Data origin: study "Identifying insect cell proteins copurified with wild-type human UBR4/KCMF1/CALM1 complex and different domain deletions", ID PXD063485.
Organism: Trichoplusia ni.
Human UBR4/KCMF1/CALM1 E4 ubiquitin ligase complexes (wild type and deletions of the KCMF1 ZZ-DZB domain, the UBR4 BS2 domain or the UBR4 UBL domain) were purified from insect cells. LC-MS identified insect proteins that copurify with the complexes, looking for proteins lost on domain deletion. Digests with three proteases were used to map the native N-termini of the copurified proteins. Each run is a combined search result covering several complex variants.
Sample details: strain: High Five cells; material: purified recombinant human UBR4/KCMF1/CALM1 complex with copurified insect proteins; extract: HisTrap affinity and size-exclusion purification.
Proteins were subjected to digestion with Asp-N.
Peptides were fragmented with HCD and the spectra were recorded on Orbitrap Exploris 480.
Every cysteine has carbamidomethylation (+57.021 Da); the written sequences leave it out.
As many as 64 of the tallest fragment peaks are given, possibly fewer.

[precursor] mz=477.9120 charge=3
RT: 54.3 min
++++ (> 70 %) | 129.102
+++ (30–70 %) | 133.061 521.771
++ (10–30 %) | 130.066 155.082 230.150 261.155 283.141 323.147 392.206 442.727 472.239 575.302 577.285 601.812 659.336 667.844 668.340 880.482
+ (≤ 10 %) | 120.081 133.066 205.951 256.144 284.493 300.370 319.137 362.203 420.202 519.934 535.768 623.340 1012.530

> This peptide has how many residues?
The peptide has 12 residues.

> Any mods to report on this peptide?
No, there is none to report.

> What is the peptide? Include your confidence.
- PGQHPRNPWTKN	confident

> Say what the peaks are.
m/z 133.061: y1
m/z 155.082: b2
m/z 230.150: int TK
m/z 261.155: y2
m/z 283.141: b3
m/z 323.147: int GQH
m/z 362.203: y3
m/z 392.206: a4
m/z 420.202: b4
m/z 442.727: b8 2+
m/z 472.239: p-NH3 3+
m/z 535.768: b9 2+
m/z 575.302: y9 2+
m/z 577.285: b10-H2O 2+
m/z 659.336: y11-NH3 2+
m/z 667.844: y11 2+
m/z 668.340: y11 2+ iso1
m/z 1012.530: y8